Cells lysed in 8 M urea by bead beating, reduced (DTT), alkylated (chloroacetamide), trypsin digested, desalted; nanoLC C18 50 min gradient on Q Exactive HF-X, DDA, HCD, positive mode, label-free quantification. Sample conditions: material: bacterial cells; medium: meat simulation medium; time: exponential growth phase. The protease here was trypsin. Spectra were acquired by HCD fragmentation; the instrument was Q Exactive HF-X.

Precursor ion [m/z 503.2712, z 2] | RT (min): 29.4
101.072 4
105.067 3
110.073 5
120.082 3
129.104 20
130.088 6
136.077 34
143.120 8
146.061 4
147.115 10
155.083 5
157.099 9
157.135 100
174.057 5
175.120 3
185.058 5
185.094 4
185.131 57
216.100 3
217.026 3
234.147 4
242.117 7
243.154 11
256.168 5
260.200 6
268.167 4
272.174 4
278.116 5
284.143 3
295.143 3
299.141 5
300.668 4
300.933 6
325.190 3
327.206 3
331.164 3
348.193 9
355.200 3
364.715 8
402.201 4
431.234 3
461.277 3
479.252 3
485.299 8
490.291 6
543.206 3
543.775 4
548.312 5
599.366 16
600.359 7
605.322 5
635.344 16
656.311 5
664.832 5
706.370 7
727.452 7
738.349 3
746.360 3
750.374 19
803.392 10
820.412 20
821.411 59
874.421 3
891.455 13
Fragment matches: 129.104 [y1-H2O], 130.088 [y1-NH3], 147.115 [y1], 157.135 [a2], 185.131 [b2], 234.147 [y2], 256.168 [b3], 331.164 [y3-NH3], 348.193 [y3], 402.201 [y8-H2O(2+)], 461.277 [y4], 548.312 [y5], 635.344 [y6], 750.374 [y7], 803.392 [y8-H2O], 821.411 [y8]
Call: ALADSSLNSK
Estimated confidence: 99%
Modified residues: none | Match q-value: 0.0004 | Precursor neutral mass: 1004.528 Da | Residues the ladder does not order: A1-L2